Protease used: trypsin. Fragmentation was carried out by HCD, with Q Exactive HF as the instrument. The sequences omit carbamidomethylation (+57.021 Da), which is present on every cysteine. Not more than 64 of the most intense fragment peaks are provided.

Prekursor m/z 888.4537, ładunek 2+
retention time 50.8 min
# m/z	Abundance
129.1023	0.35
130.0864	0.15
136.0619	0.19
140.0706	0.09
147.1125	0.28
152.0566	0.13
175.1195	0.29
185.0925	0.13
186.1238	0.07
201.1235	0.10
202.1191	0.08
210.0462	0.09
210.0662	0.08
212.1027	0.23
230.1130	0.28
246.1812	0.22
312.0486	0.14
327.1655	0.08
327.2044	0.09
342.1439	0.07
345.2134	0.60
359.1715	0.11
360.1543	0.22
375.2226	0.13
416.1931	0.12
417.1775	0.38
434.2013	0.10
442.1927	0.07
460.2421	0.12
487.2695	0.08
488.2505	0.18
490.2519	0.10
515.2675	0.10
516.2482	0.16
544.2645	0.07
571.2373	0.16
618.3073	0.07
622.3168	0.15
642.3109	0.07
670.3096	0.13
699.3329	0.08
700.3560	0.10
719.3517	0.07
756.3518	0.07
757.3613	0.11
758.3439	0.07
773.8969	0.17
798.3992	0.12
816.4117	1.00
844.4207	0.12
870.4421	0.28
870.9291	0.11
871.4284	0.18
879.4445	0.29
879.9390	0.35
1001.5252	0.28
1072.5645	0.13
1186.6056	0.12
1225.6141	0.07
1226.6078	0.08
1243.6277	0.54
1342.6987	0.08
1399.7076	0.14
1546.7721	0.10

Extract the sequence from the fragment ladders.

The precursor at m/z 888.4537 with charge 2+ has a neutral mass of 1774.893 Da.

y series from the C-terminal end, starting value H2O + H+ (19.018):
y1 147.1125: +128.0947 = K
y2 246.1812: +99.0687 = V
y3 375.2226: +129.0414 = E
y4 490.2519: +115.0293 = D
y5 618.3073: +128.0554 = Q
y6 719.3517: +101.0444 = T
y7 816.4117: +97.0600 = P
y9 1001.5252: +185.1135 = perhaps G + K (order unknown)
y10 1072.5645: +71.0393 = A
y11 1186.6056: +114.0411 = N
y12 1243.6277: +57.0221 = G
y13 1342.6987: +99.0710 = V
y14 1399.7076: +57.0089 = G
y15 1546.7721: +147.0645 = F
From: last y ion; to: whole peptide (MH+); difference: 229.13 = perhaps K + T (order unknown)

Reading the b ions from the N-terminus, with a proton (1.007) as the start:
b2 230.1130: +229.1057 = perhaps Q + T (order unknown)
b4 434.2013: +204.0883 = perhaps F + G (order unknown)

From these steps alone: [229.1057 Da]FGVGNA[185.1135 Da]PTQDEVK.

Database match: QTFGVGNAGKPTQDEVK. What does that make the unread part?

The gap of 229.1057 is QT, calculated 229.106.
The gap of 185.1135 is GK, calculated 185.116.
Its calculated mass is 1774.885 Da, and the precursor gives 1774.893.

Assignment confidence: high
Ions assigned: 129.1023 -> y1-H2O | 130.0864 -> y1-NH3 | 147.1125 -> y1 | 186.1238 -> int. GK | 202.1191 -> a2 | 212.1027 -> b2-H2O | 230.1130 -> b2 | 246.1812 -> y2 | 327.1655 -> int. PTQ | 327.2044 -> int. KPT | 359.1715 -> b3-H2O | 360.1543 -> b3-NH3 | 375.2226 -> y3 | 416.1931 -> b4-H2O | 417.1775 -> b4-NH3 | 434.2013 -> b4 | 442.1927 -> int. PTQD | 490.2519 -> y4 | 515.2675 -> b5-H2O | 516.2482 -> b5-NH3 | 571.2373 -> int. PTQDE | 618.3073 -> y5 | 622.3168 -> y12++ | 700.3560 -> y14++ | 719.3517 -> y6 | 757.3613 -> b8-H2O | 758.3439 -> b8-NH3 | 773.8969 -> y15++ | 798.3992 -> y7-H2O | 816.4117 -> y7 | 879.4445 -> p-H2O++ | 879.9390 -> p-NH3++ | 1001.5252 -> y9 | 1072.5645 -> y10 | 1186.6056 -> y11 | 1225.6141 -> y12-H2O | 1226.6078 -> y12-NH3 | 1243.6277 -> y12 | 1342.6987 -> y13 | 1399.7076 -> y14 | 1546.7721 -> y15